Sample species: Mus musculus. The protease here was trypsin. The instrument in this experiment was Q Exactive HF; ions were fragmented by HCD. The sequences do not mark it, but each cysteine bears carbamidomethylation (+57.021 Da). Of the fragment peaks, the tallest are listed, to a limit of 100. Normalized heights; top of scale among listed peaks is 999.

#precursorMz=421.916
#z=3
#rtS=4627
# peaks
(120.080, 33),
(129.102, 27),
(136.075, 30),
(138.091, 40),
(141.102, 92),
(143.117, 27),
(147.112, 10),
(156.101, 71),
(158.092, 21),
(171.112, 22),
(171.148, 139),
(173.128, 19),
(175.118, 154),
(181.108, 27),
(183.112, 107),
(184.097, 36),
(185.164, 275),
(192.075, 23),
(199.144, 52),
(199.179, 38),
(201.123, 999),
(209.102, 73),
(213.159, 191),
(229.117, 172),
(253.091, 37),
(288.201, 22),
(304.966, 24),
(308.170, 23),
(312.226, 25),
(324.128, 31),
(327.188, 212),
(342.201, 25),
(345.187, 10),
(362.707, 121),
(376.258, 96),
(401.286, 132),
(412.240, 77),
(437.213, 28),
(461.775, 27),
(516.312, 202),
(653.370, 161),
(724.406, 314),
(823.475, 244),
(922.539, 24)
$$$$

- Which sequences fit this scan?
  DLLVVAHDLIR
Match probability: 99%

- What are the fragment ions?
  143.117 (internal-VA-CO), 158.092 (y1-NH3), 171.112 (internal-VA), 171.148 (internal-VV-CO), 175.118 (y1), 181.108 (internal-AH-CO), 185.164 (internal-LV-CO), 199.144 (internal-VV), 201.123 (a2), 209.102 (internal-AH), 213.159 (internal-LV), 229.117 (b2), 253.091 (internal-HD), 288.201 (y2), 308.170 (internal-VAH), 312.226 (internal-LVV), 324.128 (internal-AHD), 327.188 (y5^2+), 342.201 (b3), 362.707 (y6^2+), 401.286 (y3), 412.240 (y7^2+), 437.213 (internal-AHDL), 461.775 (y8^2+), 516.312 (y4), 653.370 (y5), 724.406 (y6), 823.475 (y7), 922.539 (y8)

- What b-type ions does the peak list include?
  b2 and b3.

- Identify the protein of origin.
  Protein FAM118A (Fam118a, Q91YN1), residues 86 to 96.